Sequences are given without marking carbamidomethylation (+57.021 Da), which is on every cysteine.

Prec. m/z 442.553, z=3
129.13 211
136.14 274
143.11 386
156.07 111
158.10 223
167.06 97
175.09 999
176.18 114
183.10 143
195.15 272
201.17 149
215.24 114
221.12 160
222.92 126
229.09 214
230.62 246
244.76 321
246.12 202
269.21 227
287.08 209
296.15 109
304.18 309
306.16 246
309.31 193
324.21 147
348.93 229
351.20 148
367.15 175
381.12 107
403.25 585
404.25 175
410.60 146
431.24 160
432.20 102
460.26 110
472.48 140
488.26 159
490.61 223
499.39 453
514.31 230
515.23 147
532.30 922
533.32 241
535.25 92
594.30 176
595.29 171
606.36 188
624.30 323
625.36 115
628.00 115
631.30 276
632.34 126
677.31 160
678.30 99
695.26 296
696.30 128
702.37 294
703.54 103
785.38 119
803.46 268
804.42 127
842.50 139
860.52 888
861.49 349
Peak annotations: 175.09 (y1+ +R) | 304.18 (y2+ +E) | 403.25 (y3+ +V) | 532.30 (y4+ +E) | 631.30 (y5+ +V) | 702.37 (y6+ +A) | 803.46 (y7+ +T) | 860.52 (y8+ +G) | 499.39 (y9++ +H) | 628.00 (y12++ +AGE) | 143.11 (b2+ +AA) | 624.30 (b7+) | 695.26 (b8+ +A) | 158.10 (y1-NH3+) | 514.31 (y4-H2O+) | 677.31 (b8-H2O+) | 404.25 (y3+ isotope) | 533.32 (y4+ isotope) | 625.36 (b7+ isotope) | 632.34 (y5+ isotope) | 696.30 (b8+ isotope) | 703.54 (y6+ isotope) | 804.42 (y7+ isotope) | 861.49 (y8+ isotope)
Candidates, best first: {"AAGEHGTAVEVER": "99%"}
Modified residues: none
Monoisotopic mass: 1324.6371 Da
Cleavages seen: 11 of 12
Organism: Mycolicibacterium smegmatis
Measured neutral mass: 1324.637 Da
Order not fixed by the main ion series: G3-E4

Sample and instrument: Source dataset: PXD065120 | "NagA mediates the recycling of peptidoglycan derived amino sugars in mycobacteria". Species sampled: Mycolicibacterium smegmatis. Sample conditions: material: whole cells; medium: Middlebrook 7H9; time: mid-exponential phase (OD600 0.8); genotype: wild type. The digest was prepared with trypsin. MS instrument: Orbitrap Fusion. Fragments were measured at unit resolution, so match them within 0.5 m/z.